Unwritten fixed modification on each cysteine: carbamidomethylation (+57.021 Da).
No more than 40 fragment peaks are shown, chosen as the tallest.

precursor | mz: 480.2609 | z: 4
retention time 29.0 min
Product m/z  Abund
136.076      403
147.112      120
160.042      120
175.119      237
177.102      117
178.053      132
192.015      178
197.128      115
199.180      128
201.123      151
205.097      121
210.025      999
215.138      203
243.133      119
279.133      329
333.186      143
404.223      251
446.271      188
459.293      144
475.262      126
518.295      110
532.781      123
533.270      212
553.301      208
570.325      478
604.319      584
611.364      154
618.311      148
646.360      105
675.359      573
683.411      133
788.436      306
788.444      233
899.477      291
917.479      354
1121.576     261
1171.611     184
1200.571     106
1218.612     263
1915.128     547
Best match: KALEQLNGFELAGRPM(+15.99)K 0.99
PTMs: oxidation on M16
Elemental formula: C84H140N24O25S
Theoretical neutral mass: 1917.0142 Da
Matched intensity: 38%
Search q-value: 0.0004
Assignments: 147.112 = y(1); 604.319 = y(5); 675.359 = y(6); 788.444 = y(7); 917.479 = y(8); 532.781 = y(9) 2+; 1121.576 = y(10); 618.311 = y(11) 2+; 570.325 = b(5); 683.411 = b(6); 611.364 = y(6)-CH4SO; 899.477 = y(8)-H2O; 553.301 = b(5)-NH3

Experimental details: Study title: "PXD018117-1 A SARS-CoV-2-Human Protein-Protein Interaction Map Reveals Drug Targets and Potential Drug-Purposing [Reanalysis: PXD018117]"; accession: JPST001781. The digesting enzyme was trypsin. MS used: Q Exactive Plus.